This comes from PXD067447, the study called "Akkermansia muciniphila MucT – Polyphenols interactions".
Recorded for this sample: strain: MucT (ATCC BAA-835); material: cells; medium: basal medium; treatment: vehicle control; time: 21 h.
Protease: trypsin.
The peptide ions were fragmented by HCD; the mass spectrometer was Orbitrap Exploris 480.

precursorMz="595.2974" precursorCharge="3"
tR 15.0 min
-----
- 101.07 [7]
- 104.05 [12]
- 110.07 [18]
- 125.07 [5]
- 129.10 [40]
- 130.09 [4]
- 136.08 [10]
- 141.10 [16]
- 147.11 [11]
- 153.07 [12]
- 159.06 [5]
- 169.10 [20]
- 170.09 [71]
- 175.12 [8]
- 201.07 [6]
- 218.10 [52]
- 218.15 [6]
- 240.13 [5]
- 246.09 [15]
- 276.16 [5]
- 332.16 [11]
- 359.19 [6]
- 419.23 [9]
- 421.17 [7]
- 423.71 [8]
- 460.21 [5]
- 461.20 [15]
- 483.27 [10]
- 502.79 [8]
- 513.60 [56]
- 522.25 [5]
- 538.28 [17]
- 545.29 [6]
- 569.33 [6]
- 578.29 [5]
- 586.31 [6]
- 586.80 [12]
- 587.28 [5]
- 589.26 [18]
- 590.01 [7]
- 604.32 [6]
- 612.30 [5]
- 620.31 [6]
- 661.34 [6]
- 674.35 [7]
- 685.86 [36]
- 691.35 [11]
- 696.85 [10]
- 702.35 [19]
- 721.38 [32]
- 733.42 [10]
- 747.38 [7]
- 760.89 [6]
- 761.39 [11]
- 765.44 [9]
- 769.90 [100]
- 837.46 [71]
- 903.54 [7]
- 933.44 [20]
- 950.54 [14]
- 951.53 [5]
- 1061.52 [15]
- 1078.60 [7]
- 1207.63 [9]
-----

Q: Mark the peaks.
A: y1 +K at 147.11 | y2 +A at 218.15 | y4 +HQ at 483.27 | y5 +E at 612.30 | y7 +PK at 837.46 | y7^2 at 419.23 | y8 +L at 950.54 | y9 +Q at 1078.60 | y10 +E at 1207.63 | y10^2 at 604.32 | y11^2 +Y at 685.86 | y12^2 +A at 721.38 | y13^2 +P at 769.90 | y13^3 at 513.60 | b2 +NM at 246.09 | b10^2 at 586.80 | y1-H2O at 129.10 | y1-NH3 at 130.09 | y13-H2O^2 at 760.89 | y13-NH3^2 at 761.39 | b10-NH3^2 at 578.29 | a2 at 218.10 | internal PA-CO at 141.10 | internal PA at 169.10 | internal PAY at 332.16 | internal YEQ at 421.17 | internal PAYE at 461.20 | internal PAYEQ at 589.26 | internal PKEHQA at 691.35 | internal PAYEQL at 702.35 | imm Q at 101.07 | imm M at 104.05 | imm H at 110.07 | imm Y at 136.08

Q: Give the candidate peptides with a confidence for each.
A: NMPAYEQLPKEHQAK
How sure: very high
Alternative assignments: none in contention